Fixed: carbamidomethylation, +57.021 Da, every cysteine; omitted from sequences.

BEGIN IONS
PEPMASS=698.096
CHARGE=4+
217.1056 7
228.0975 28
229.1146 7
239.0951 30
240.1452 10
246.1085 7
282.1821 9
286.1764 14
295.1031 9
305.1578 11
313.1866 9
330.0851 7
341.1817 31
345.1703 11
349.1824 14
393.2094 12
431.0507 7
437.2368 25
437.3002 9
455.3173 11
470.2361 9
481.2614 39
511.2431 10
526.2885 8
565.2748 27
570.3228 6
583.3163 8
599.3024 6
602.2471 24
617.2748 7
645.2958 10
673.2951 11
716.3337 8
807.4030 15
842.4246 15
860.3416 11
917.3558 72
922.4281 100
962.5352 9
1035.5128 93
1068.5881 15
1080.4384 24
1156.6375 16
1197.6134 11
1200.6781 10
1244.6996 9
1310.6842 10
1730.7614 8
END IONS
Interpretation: no confident match
Measured neutral mass: 2788.355 Da

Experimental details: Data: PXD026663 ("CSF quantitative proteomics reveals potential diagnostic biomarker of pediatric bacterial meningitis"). Taxonomy: Homo sapiens. Experimental condition: material: cerebrospinal fluid. Peptides were produced with trypsin as the protease. The instrument in this experiment was Q Exactive. Where isotope peaks gave a fragment's charge, it was converted to its singly charged m/z.